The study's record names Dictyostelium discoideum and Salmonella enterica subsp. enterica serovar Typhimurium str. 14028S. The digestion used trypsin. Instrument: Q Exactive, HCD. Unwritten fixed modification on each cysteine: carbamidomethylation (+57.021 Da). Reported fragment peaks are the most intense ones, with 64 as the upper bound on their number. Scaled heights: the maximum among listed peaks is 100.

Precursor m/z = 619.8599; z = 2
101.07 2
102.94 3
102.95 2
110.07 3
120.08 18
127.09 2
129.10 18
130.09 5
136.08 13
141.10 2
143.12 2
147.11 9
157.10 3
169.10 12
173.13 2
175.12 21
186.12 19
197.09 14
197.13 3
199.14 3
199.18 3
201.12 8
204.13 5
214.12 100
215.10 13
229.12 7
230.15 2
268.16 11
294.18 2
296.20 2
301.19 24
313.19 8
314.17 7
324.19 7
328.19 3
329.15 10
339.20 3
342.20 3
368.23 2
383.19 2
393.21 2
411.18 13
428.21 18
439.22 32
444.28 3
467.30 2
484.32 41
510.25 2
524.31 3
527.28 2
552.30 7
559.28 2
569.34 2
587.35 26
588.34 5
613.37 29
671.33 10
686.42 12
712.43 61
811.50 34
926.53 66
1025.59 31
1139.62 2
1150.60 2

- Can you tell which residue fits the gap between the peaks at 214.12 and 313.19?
  The residue matching the gap of 99.07 is valine (V), residue mass 99.07.

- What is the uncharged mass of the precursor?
  A neutral mass of 1237.705 Da follows from (m/z − 1.00728) × 2.

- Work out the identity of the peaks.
  y1 = 175.12 | a2 = 186.12 | b2-NH3 = 197.09 | int VV = 199.14 | int VE-CO = 201.12 | b2 = 214.12 | int VD = 215.10 | int VE = 229.12 | b3 = 313.19 | int VDV = 314.17 | int VVE = 328.19 | int NVD = 329.15 | b4-NH3 = 411.18 | b4 = 428.21 | y4-NH3 = 467.30 | y4 = 484.32 | b5-NH3 = 510.25 | b5 = 527.28 | y5 = 613.37 | y6 = 712.43 | y7 = 811.50 | y8 = 926.53 | y9 = 1025.59

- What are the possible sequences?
  VNVDVVEPLVR
P(correct): 0.99

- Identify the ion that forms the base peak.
  You are looking at b2 at m/z 214.12, which corresponds to the first 2 residues (VN), charge 1+.

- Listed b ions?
  b2, b3, b4 and b5.

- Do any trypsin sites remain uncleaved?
  No missed cleavages.